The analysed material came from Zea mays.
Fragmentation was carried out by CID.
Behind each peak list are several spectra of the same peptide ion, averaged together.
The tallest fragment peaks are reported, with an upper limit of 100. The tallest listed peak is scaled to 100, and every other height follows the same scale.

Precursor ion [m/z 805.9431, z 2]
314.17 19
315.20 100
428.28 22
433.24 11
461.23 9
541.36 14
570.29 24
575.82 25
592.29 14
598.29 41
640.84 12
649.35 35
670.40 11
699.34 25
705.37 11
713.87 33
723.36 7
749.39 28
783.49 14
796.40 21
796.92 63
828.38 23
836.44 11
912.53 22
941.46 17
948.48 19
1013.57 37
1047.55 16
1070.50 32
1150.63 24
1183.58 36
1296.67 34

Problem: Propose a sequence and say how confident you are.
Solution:
- IAEFHTELELLPAK - near certain, 99%

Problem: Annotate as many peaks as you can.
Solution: 315.20 (y3), 796.92 (p-H2O^2+), 598.29 (b5), 1013.57 (y9), 1183.58 (b10), 649.35 (y11^2+), 1296.67 (b11), 713.87 (y12^2+), 1070.50 (b9), 749.39 (y13^2+), 575.82 (y10^2+), 699.34 (b6), 570.29 (a5), 1150.63 (y10), 828.38 (b7), 428.28 (y4), 912.53 (y8), 314.17 (b3), 941.46 (b8), 541.36 (y5), 592.29 (b10^2+), 783.49 (y7), 640.84 (y11-NH3^2+), 670.40 (y6), 433.24 (a4), 461.23 (b4)